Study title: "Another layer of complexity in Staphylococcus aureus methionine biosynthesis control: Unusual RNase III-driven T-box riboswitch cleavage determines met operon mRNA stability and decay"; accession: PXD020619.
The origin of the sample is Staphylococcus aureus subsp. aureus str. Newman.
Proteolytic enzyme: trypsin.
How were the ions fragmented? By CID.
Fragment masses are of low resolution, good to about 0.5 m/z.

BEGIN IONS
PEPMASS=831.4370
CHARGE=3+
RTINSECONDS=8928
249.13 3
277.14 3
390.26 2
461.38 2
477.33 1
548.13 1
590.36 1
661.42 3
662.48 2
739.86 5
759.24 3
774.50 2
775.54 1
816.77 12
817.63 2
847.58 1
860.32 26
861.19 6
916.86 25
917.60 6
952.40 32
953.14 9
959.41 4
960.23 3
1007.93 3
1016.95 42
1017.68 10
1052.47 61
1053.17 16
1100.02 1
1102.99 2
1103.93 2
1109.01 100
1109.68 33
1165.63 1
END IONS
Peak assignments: 759.24 -> y14(2+) | 816.77 -> y15(2+) +D | 860.32 -> y16(2+) +S | 952.40 -> y18(2+) +AL | 1016.95 -> y19(2+) +E | 1052.47 -> y20(2+) +A | 1109.01 -> y21(2+) +I | 277.14 -> b2 +YI | 390.26 -> b3 +I | 461.38 -> b4 +A | 590.36 -> b5 +E | 774.50 -> b7 +AL | 249.13 -> a2 | 916.86 -> y17(2+) or b17(2+) | 775.54 -> b7 isotope
Best candidate: YIIAEALSDAVAEALDWDKASIK [high, 90%]
Mods: none
Calculated mass: 2491.2846 Da
Error: +1.8 ppm
Bonds covered: 7 of 22
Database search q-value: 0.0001
Species: Staphylococcus aureus
Measured neutral mass: 2491.289 Da